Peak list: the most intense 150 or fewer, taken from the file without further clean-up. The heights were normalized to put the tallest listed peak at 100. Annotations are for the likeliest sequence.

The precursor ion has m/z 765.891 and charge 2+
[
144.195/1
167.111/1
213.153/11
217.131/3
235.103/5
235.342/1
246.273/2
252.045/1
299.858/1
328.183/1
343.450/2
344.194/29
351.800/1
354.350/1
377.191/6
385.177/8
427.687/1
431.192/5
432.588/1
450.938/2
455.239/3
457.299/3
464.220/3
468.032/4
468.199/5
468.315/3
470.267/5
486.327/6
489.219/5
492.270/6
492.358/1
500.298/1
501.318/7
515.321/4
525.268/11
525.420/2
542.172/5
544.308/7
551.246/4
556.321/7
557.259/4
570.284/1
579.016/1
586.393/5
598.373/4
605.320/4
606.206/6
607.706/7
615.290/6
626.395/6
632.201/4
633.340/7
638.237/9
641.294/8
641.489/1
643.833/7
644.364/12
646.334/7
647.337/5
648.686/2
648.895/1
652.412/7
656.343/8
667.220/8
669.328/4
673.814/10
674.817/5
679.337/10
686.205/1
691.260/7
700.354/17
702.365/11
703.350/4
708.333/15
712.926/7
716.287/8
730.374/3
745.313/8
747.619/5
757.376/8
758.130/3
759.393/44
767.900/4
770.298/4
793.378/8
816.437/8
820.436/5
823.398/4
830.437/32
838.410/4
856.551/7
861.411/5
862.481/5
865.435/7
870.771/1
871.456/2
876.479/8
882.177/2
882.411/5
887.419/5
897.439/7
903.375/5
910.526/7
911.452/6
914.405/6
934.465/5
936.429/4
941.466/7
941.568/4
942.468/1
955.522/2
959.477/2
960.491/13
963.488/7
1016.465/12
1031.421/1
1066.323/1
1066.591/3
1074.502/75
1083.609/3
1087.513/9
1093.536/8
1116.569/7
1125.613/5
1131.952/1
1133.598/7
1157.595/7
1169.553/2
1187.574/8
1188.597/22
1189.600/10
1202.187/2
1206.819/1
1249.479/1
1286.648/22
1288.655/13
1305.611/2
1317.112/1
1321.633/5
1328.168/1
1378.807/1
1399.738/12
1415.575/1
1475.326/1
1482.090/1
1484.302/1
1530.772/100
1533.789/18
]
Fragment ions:
515.321: y4
644.364: y5
759.393: y6
830.437: y7
959.477: y8
1074.502: y9
1187.574: y10
1286.648: y11
643.833: y11++
1399.738: y12
344.194: b3
887.419: b8
1016.465: b9
941.466: y8-H2O
1169.553: y10-H2O
757.376: parent-NH3++
1530.772: parent
328.183: int(VLD)
942.468: y8-H2O isotope
Candidate: MLVLDEADELLNR [high]
Chemical formula: C65H111N17O23S
Monoisotopic mass: 1529.7759 Da
Cleavages seen: 9 of 12
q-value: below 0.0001
Neutral mass: 1529.767 Da

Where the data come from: Origin (species): Periconia digitata. Recorded for this sample: strain: Y3 (CNCM I-4278); material: mycelium. The digest was prepared with trypsin. These spectra were measured on timsTOF Pro.